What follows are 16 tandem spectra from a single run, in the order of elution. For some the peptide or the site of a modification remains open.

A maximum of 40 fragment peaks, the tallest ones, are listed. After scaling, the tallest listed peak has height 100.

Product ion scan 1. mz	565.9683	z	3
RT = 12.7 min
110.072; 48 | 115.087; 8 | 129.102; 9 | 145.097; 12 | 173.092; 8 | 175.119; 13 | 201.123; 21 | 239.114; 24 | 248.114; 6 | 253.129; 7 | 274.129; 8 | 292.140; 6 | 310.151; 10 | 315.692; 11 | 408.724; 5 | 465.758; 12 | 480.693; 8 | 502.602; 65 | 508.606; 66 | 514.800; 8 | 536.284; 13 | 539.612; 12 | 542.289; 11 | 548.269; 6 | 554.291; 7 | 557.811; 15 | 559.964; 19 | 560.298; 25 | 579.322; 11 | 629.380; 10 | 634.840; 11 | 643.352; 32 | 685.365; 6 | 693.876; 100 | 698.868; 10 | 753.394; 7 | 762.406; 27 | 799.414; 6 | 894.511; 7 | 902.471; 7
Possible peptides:
1. ATHTQEVLGEK[+114.0429]GRR	firm
Mass error: +1.1 ppm | Explained intensity: 67% | Cleavages seen: 9 of 13 | Residues whose order the peaks leave open: V7-L8, G9-E10, K11-R13
Assignments:
- y1+, 175.119
- y4++, 315.692
- y6++, 408.724
- y8++, 514.800
- y9++, 579.322
- y10++, 643.352
- y11++, 693.876
- y12++, 762.406
- y12+++, 508.606
- y13+++, 542.289
- b2+, 173.092
- b3+, 310.151
- y6-NH3+, 799.414
- y10-NH3++, 634.840
- y11-NH3++, 685.365
- y12-H2O++, 753.394
- b3-H2O+, 292.140
- a2+, 145.097
- precursor-H2O+++, 559.964
- internal-TH, 239.114
- imm. H, 110.072
- precursor-H2O+++ isotope, 560.298

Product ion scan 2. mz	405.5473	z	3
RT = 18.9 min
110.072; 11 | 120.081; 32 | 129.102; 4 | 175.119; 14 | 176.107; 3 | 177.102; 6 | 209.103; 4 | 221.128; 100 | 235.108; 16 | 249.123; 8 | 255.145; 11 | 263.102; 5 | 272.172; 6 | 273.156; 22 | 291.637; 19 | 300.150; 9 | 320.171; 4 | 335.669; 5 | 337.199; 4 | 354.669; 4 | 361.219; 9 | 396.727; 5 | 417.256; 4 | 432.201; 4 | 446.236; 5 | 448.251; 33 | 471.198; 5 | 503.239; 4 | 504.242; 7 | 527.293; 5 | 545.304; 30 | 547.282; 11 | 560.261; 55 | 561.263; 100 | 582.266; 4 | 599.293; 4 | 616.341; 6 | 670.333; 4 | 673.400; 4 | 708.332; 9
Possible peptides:
1. KAHFDAPSSVR	firm
Mass error: -0.2 ppm | Explained intensity: 36% | Cleavages seen: 6 of 10 | Residues whose order the peaks leave open: K1-H3, F4-D5, S9-V10
Assignments:
- y1+, 175.119
- y3+, 361.219
- y4+, 448.251
- y5+, 545.304
- y5++, 273.156
- y6+, 616.341
- b3+, 337.199
- b5+, 599.293
- b5++, 300.150
- b6+, 670.333
- b6++, 335.669
- y5-H2O+, 527.293
- b3-NH3+, 320.171
- b5-NH3+, 582.266
- b5-NH3++, 291.637
- internal-AHFD, 471.198
- imm. H, 110.072
- imm. F, 120.081

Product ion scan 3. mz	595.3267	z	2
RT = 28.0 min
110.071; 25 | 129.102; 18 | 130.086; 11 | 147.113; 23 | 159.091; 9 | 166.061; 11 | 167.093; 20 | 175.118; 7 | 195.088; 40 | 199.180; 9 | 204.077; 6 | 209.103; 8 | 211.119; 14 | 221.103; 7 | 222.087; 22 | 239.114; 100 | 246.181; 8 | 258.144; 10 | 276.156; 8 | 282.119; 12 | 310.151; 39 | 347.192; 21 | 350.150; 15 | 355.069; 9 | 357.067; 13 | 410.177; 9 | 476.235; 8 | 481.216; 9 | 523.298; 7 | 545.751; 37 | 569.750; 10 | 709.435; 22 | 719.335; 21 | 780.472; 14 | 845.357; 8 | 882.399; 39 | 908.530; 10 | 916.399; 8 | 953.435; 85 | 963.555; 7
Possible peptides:
1. SGHQAPPNLIR	firm
Mass error: +2.1 ppm | Explained intensity: 15% | Cleavages seen: 5 of 10 | Residues whose order the peaks leave open: S1-G2, P6-I10
Assignments:
- y1+, 175.118
- y6+, 709.435
- y7+, 780.472
- y8+, 908.530
- y9++, 523.298
- b3+, 282.119
- b4+, 410.177
- b5+, 481.216
- imm. H, 110.071

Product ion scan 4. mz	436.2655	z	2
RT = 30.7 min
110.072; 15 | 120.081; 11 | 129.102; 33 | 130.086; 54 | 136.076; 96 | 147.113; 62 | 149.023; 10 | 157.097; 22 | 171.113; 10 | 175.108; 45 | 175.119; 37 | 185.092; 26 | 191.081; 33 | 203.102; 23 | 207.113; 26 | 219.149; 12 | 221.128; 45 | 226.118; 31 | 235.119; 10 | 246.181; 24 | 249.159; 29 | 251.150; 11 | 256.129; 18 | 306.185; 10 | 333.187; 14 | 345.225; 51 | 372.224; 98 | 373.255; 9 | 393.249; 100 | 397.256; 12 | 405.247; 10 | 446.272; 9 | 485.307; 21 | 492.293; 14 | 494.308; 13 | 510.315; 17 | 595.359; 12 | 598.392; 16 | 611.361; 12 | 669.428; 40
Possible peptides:
1. TTALLPQK	firm
Mass error: -1.2 ppm | Explained intensity: 38% | Cleavages seen: 5 of 7 | Residues whose order the peaks leave open: P6-Q7
Assignments:
- y1+, 147.113
- y3+, 372.224
- y4+, 485.307
- y5+, 598.392
- y6+, 669.428
- b2+, 203.102
- y1-H2O+, 129.102
- y1-NH3+, 130.086
- b2-H2O+, 185.092
- b3-H2O+, 256.129
- a2+, 175.108

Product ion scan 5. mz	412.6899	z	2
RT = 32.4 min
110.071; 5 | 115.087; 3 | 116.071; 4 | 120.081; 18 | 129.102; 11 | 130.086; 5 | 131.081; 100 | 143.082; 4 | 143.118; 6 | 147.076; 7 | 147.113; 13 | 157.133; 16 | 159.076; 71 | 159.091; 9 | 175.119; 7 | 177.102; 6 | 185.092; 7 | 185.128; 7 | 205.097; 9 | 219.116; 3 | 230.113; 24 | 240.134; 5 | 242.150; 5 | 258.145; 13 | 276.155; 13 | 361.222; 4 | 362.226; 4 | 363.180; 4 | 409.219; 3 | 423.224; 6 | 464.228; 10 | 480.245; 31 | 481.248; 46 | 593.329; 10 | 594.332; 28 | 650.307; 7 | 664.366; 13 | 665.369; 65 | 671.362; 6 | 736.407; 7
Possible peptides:
1. SSWTGMR	good
Mass error: +0.7 ppm | Explained intensity: 7% | Cleavages seen: 4 of 6 | Residues whose order the peaks leave open: G5-M6
Assignments:
- y1+, 175.119
- y3+, 363.180
- y4+, 464.228
- y5+, 650.307
- a2+, 147.076
- imm. W, 159.091

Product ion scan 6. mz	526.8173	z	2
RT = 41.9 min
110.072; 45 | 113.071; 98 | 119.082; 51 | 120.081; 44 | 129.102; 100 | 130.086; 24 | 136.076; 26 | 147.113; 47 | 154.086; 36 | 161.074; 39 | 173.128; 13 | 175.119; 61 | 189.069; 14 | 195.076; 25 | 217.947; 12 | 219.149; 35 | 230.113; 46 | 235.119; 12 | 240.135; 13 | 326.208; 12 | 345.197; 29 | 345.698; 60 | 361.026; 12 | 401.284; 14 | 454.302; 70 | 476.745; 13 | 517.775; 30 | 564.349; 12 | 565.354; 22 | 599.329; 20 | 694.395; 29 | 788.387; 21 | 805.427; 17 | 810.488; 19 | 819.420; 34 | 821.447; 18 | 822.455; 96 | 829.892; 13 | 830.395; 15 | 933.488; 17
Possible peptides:
1. KNWVAPPLK	good
Mass error: +2.1 ppm | Explained intensity: 21% | Cleavages seen: 3 of 8 | Residues whose order the peaks leave open: K1-N2, W3-A5, P6-L8
Assignments:
- y1+, 147.113
- y4+, 454.302
- y7+, 810.488
- b5+, 599.329
- y1-H2O+, 129.102
- y1-NH3+, 130.086

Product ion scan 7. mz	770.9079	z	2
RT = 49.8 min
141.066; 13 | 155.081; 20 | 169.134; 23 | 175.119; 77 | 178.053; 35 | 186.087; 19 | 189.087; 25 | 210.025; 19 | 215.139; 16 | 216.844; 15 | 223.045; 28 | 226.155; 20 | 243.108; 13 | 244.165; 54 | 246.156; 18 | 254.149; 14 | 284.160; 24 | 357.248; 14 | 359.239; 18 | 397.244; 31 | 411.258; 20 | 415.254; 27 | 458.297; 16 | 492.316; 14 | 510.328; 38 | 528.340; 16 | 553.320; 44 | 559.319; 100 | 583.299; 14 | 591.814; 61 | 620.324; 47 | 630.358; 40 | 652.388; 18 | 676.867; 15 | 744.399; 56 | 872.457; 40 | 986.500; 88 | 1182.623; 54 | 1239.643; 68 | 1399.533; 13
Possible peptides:
1. TSIGPVNQNAPSSLR	firm
Mass error: +0.5 ppm | Explained intensity: 60% | Cleavages seen: 9 of 14 | Residues whose order the peaks leave open: T1-S2, P5-V6, P11-L14
Assignments:
- y1+, 175.119
- y5+, 559.319
- y6+, 630.358
- y7+, 744.399
- y8+, 872.457
- y9+, 986.500
- y11+, 1182.623
- y11++, 591.814
- y12+, 1239.643
- y12++, 620.324
- y13++, 676.867
- b2+, 189.087
- y11-NH3++, 583.299
- b3-H2O+, 284.160
- internal-GP, 155.081
- internal-NA, 186.087
- internal-NQ, 243.108
- internal-GPV, 254.149

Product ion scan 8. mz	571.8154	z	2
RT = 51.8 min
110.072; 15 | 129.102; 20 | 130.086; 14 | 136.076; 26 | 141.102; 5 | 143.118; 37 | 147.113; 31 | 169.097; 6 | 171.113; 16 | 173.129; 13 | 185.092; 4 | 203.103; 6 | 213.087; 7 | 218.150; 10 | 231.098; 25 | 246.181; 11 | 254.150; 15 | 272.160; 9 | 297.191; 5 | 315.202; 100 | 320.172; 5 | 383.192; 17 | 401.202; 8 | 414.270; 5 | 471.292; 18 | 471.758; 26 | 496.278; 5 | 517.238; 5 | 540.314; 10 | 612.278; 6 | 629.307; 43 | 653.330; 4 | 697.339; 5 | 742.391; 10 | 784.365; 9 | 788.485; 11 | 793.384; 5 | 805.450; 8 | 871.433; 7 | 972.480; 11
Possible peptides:
1. SLHDSIMIVK	firm
Mass error: -0.2 ppm | Explained intensity: 26% | Cleavages seen: 6 of 9 | Residues whose order the peaks leave open: S1-L2, D4-I6
Assignments:
- y1+, 147.113
- y2+, 246.181
- y7+, 805.450
- y8++, 471.758
- b6+, 653.330
- b7+, 784.365
- y1-H2O+, 129.102
- y1-NH3+, 130.086
- b3-H2O+, 320.172
- a2+, 173.129
- imm. H, 110.072
Likely interfering peptide: GLTELC[+57.0215]GVPAK, 2+, precursor 572.81. Ions: b2+ 171.113, y2+ 218.150, b3+ 272.160, y3+ 315.202, b4+ 401.202, y4+ 414.270, y5+ 471.292

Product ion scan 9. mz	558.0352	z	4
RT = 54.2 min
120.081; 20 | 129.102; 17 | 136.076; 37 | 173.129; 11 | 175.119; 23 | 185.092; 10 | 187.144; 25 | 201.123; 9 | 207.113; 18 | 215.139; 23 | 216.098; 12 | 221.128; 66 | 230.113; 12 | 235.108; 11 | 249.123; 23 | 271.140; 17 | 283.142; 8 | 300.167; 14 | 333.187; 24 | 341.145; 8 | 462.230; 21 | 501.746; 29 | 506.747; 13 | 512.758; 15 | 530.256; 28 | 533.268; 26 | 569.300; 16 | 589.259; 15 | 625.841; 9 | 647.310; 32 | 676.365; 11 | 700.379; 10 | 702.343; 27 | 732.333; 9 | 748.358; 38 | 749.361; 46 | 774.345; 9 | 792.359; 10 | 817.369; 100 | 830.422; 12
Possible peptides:
1. YAQTTGQQTLIGHSHNGIFR	good
Mass error: +1.4 ppm | Explained intensity: 21% | Cleavages seen: 7 of 19 | Residues whose order the peaks leave open: Y1-A2, Q3-Q8, G12-H13, S14-F19
Assignments:
- y1+, 175.119
- y7+, 830.422
- y9++, 512.758
- y10++, 569.300
- y11++, 625.841
- y12++, 676.365
- b2+, 235.108
- b7-H2O+, 732.333
- a2+, 207.113
- imm. F, 120.081
- imm. Y, 136.076
Likely interfering peptide: TFTTQETITNAESAR, 3+, precursor 557.27. Ions: b2+ 249.123, y3+ 333.187, y4+ 462.230, y5+ 533.268, y6+ 647.310, y7+ 748.358

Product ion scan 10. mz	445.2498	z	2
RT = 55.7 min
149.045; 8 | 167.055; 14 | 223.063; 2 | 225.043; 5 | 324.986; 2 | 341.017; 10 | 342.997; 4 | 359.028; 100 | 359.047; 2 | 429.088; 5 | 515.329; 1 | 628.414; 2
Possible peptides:
1. TC[+57.0215]LNLLR	good
Mass error: -0.1 ppm | Explained intensity: 2% | Cleavages seen: 2 of 6 | Residues whose order the peaks leave open: T1-C2, N4-R7
Assignments:
- y4+, 515.329
- y5+, 628.414

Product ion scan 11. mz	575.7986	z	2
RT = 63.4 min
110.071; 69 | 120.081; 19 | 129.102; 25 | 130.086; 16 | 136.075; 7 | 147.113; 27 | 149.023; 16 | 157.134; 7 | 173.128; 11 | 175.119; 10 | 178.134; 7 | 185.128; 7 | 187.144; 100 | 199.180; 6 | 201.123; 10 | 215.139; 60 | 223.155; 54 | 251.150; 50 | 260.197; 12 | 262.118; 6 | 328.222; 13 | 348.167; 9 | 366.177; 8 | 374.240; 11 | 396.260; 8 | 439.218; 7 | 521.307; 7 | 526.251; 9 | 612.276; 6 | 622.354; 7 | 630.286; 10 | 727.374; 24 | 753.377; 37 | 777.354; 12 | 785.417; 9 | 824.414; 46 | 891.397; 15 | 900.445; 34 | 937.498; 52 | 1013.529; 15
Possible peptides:
1. HLDYTFNLK	firm
Mass error: +0.7 ppm | Explained intensity: 50% | Cleavages seen: 8 of 8 | Residues whose order the peaks leave open: none
Assignments:
- y1+, 147.113
- y2+, 260.197
- y3+, 374.240
- y4+, 521.307
- y5+, 622.354
- y6+, 785.417
- y7+, 900.445
- y8+, 1013.529
- b2+, 251.150
- b3+, 366.177
- b5+, 630.286
- b6+, 777.354
- b7+, 891.397
- y1-H2O+, 129.102
- y1-NH3+, 130.086
- b3-H2O+, 348.167
- b5-H2O+, 612.276
- a2+, 223.155
- internal-FN, 262.118
- imm. H, 110.071
- imm. F, 120.081
- imm. Y, 136.075

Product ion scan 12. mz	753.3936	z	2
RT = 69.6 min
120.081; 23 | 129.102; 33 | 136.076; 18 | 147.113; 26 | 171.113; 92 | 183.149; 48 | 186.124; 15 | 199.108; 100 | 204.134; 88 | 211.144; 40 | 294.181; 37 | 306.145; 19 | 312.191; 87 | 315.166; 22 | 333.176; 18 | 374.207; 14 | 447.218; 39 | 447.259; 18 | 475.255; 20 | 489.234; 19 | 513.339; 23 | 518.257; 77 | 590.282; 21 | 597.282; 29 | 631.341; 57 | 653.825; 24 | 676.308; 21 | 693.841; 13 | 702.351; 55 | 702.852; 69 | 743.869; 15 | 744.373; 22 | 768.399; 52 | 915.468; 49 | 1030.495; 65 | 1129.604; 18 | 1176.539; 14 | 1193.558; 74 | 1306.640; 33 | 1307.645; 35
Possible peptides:
1. TGFAGGQSGVMPIGVK	good
Mass error: +1.2 ppm | Explained intensity: 11% | Cleavages seen: 4 of 15 | Residues whose order the peaks leave open: T1-F3, G5-M11, P12-V15
Assignments:
- y1+, 147.113
- y5+, 513.339
- y12+, 1129.604
- b3+, 306.145
- y1-H2O+, 129.102
- precursor-H2O++, 744.373
- imm. F, 120.081

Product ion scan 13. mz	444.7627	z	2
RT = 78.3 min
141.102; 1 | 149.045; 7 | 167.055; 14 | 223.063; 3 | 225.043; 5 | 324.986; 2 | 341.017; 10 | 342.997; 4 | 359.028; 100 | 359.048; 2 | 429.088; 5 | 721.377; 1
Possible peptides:
1. LWILESK	tentative
Assignments: no assignments

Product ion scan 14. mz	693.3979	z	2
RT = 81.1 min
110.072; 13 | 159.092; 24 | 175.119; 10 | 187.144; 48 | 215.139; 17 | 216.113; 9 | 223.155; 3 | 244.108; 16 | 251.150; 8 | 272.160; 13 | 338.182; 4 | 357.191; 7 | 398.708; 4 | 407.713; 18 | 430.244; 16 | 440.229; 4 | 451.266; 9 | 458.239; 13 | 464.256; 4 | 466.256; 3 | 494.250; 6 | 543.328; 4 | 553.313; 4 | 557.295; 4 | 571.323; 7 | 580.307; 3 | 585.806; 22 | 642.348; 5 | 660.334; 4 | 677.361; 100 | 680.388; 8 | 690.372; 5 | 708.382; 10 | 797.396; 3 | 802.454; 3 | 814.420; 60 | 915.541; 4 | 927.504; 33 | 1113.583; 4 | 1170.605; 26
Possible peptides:
1. DKNIIVWQLTR	fair
Assignments:
- y1+, 175.119
- y6+, 802.454
- y7+, 915.541
- imm. W, 159.092

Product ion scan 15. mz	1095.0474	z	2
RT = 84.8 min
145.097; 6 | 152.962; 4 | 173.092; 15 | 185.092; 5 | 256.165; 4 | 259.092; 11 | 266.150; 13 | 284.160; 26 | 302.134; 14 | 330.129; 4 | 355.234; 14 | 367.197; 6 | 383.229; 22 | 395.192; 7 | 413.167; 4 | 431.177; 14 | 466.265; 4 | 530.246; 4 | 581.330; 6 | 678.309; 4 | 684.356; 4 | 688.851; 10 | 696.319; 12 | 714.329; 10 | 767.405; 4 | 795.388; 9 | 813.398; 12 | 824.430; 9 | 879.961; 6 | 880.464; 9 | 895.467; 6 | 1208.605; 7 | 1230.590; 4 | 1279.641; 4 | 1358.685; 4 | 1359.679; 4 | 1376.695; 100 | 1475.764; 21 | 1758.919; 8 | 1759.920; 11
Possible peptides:
1. TAEEPSVVPAGQQAGWSSFIK	firm
Mass error: +0.1 ppm | Explained intensity: 88% | Cleavages seen: 11 of 20 | Residues whose order the peaks leave open: T1-A2, P5-V7, G11-Q13, S17-K21
Assignments:
- y5+, 581.330
- y6+, 767.405
- y7+, 824.430
- y8+, 895.467
- y11+, 1208.605
- y12+, 1279.641
- y13+, 1376.695
- y13++, 688.851
- y14+, 1475.764
- y17+, 1758.919
- y17++, 879.961
- b2+, 173.092
- b3+, 302.134
- b4+, 431.177
- b7+, 714.329
- b8+, 813.398
- y13-H2O+, 1358.685
- y13-NH3+, 1359.679
- b4-H2O+, 413.167
- b7-H2O+, 696.319
- b8-H2O+, 795.388
- a2+, 145.097
- internal-PS, 185.092
- internal-EE, 259.092
- internal-PSV-H2O, 266.150
- internal-PSV, 284.160
- internal-AEE, 330.129
- internal-PSVV, 383.229
- y17++ isotope, 880.464
- y17+ isotope, 1759.920

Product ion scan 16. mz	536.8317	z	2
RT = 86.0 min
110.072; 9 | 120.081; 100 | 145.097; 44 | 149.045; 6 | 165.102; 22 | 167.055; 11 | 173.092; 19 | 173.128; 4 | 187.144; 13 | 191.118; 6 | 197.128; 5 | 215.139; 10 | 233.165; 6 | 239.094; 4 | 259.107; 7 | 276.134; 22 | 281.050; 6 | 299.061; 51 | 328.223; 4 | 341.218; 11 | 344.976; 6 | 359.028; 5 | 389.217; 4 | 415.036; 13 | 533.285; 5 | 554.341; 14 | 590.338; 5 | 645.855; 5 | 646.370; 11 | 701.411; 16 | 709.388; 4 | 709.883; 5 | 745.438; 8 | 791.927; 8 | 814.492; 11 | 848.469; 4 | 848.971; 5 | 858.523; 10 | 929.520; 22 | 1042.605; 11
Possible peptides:
1. TLLVLMGVAR	good
Mass error: +1.3 ppm | Explained intensity: 12% | Cleavages seen: 4 of 9 | Residues whose order the peaks leave open: T1-L2, M6-R10
Assignments:
- y5+, 533.285
- y6+, 646.370
- y7+, 745.438
- y8+, 858.523
- b2+, 215.139
- b3+, 328.223
- b2-H2O+, 197.128
- a2+, 187.144

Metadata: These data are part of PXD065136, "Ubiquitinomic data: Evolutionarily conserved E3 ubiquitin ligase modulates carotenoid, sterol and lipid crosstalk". The sample was sourced from Phaffia rhodozyma. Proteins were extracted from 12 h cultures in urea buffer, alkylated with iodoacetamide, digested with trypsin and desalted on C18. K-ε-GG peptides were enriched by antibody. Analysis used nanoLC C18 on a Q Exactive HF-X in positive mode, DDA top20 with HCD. Sample details: strain: CBS 6938; material: cells; time: 12 h culture; extract: K-ε-GG ubiquitin remnant peptide enrichment. For digestion, trypsin was used. Spectra were recorded on Q Exactive HF-X using HCD fragmentation.